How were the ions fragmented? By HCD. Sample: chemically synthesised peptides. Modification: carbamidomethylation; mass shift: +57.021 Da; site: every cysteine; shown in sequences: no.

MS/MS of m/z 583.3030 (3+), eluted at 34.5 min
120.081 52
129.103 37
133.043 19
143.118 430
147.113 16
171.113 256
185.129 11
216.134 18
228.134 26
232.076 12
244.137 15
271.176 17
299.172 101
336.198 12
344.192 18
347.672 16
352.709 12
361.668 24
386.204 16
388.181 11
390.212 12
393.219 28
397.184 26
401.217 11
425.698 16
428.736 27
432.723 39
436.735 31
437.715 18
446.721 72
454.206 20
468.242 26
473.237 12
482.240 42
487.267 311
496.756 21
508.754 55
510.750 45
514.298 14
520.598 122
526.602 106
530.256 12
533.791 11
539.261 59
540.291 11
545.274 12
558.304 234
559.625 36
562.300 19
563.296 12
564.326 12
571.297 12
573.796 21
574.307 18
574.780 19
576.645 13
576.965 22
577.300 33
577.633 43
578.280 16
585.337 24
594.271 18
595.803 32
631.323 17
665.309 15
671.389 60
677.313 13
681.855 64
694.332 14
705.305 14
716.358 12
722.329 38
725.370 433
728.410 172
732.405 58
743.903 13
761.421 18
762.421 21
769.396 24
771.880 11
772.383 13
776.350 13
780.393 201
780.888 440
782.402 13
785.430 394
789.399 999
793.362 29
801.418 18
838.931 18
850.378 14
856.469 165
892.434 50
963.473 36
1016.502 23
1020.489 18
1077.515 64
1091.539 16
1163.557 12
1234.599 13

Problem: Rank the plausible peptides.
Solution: AVQSKAFCAGGLAPGWK, 99%

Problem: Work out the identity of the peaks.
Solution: 789.399 y15^2+, 780.888 y15-NH3^2+, 725.370 y14^2+, 143.118 a2, 785.430 y8, 487.267 y4, 171.113 b2, 558.304 y5, 780.393 y15-H2O^2+, 728.410 y7, 856.469 y9, 526.602 y15^3+, 299.172 b3, 446.721 b8^2+, 1077.515 b11, 681.855 y13^2+, 671.389 y6, 539.261 b11^2+, 732.405 b7, 508.754 y10^2+, 120.081 immonium F, 892.434 b8, 510.750 b10^2+, 577.633 parent-NH3^3+, 482.240 b9^2+, 129.103 y1-H2O, 963.473 b9, 559.625 y16^3+, 577.300 parent-H2O^3+, 595.803 b12^2+, 393.219 y8^2+, 428.736 y9^2+, 228.134 internal VQ, 585.337 b6, 1016.502 y10, 133.043 immonium C(cam), 838.931 y16^2+, 344.192 internal QSK, 216.134 internal SK, 1020.489 b10, 437.715 b8-H2O^2+, 631.323 b13^2+, 271.176 a3, 147.113 y1, 386.204 b4, 244.137 y4^2+, 514.298 b5, 1234.599 y12, 1163.557 y11, 336.198 y6^2+, 390.212 y3, 232.076 internal CA, 473.237 b9-H2O^2+, 530.256 b11-H2O^2+, 716.358 y14-H2O^2+, 185.129 internal LA